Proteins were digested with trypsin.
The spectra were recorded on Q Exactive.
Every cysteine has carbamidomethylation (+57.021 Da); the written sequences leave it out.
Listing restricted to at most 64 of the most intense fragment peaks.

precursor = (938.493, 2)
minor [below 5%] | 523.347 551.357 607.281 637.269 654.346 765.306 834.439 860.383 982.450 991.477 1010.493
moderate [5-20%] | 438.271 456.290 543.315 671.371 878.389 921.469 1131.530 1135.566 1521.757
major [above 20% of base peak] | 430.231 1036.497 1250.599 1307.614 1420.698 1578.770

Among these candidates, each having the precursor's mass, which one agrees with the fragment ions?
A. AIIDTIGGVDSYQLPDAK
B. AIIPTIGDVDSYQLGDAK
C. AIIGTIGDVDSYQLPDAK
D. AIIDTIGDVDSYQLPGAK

Candidate C. Matched b and y ions by option: 8 for A, 1 for B, 12 for C and 1 for D.

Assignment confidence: 0.99
Fragment assignments:
  430.231 y4
  543.315 y5
  671.371 y6
  834.439 y7
  921.469 y8
  1036.497 y9
  1135.566 y10
  1250.599 y11
  1307.614 y12
  1420.698 y13
  1521.757 y14
  1578.770 y15
  654.346 y6-17
  438.271 b5-18
  551.357 b6-18